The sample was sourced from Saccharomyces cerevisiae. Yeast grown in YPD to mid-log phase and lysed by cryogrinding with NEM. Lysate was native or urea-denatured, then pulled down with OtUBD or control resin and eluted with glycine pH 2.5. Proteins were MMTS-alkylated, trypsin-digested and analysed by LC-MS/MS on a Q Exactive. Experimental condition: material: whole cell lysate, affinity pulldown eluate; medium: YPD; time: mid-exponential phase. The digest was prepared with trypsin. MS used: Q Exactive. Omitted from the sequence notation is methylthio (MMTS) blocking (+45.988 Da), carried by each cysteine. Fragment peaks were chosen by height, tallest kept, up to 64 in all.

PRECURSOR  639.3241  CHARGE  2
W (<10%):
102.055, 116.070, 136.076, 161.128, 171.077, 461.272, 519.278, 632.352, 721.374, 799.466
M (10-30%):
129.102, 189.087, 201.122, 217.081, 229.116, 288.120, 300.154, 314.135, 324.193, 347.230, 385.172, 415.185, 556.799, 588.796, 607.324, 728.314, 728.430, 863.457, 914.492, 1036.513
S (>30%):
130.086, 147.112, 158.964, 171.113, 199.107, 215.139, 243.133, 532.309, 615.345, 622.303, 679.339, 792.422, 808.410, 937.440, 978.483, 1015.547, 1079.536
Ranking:
1. TPTDALM(ox)ANSIK (prob. 0.99)
Chemical formula: C53H92N14O20S
Mass error: +0.3 ppm
Intensity explained: 65%
Bond coverage: 10 of 11
Protein: SRP-independent targeting protein 1 (SND1, Q04007)
Location: 740-751
Precursor neutral mass: 1276.634 Da
Assigned peaks: y1-H2O 129.102, y1-NH3 130.086, y1 147.112, a2 171.113, int(TD-CO) 189.087, b2 199.107, int(SI) 201.122, int(TD) 217.081, int(TDA) 288.120, b3 300.154, int(PTD) 314.135, y3 347.230, int(PTDA) 385.172, b4 415.185, y4 461.272, y5 532.309, y11-CH4SO++ 556.799, y11++ 588.796, parent-CH4SO++ 607.324, y6-CH4SO 615.345, y6 679.339, y7-CH4SO 728.430, y7 792.422, y8-CH4SO 799.466, y8 863.457, y9-CH4SO 914.492, y9 978.483, y10 1079.536
Further peaks fit a co-eluting peptide: EIVESVTDATSK/2 at m/z 639.82, with b2 243.133, y6 622.303, y7 721.374, y9 937.440, y10 1036.513